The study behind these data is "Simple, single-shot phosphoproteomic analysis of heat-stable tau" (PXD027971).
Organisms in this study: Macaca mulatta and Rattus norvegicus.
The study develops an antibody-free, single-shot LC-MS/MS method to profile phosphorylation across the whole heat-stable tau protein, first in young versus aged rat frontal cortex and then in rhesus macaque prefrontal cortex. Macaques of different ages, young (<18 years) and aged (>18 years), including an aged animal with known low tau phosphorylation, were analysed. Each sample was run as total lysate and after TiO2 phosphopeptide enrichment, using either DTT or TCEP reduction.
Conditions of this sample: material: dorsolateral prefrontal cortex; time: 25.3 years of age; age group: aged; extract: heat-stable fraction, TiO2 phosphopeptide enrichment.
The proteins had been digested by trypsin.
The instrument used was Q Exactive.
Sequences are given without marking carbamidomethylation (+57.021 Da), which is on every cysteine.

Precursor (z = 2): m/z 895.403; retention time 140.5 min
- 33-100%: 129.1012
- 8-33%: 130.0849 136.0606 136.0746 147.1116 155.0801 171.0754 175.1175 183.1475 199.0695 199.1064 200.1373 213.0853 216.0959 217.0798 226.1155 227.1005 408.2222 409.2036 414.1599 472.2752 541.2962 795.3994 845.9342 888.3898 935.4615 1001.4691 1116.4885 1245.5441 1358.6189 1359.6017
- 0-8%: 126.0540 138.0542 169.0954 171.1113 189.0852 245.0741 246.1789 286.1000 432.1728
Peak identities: 147.1116 -> y_1 +K | 409.2036 -> y_3 +FN(+0.98) | 888.3898 -> y_7 | 1001.4691 -> y_8 +L | 1116.4885 -> y_9 +D | 1245.5441 -> y_10 +E | 1358.6189 -> y_11 +L | 217.0798 -> b_2 +TD | 432.1728 -> b_4 +SQ | 129.1012 -> y_1-H2O | 130.0849 -> y_1-NH3 | 199.0695 -> b_2-H2O | 286.1000 -> b_3-H2O | 414.1599 -> b_4-H2O | 189.0852 -> a_2 | 136.0746 -> Y immonium
Candidate: TDSQLEDLGYCVFN(+0.98)K
P(correct): 0.95
Modifications: deamidation on N14
Molecular formula: C77H116N18O29S
Intensity explained: 49%
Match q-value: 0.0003
Measured neutral mass: 1788.791 Da
Order not fixed by the main ion series: T1-D2, S3-Q4, G9-V12, F13-N14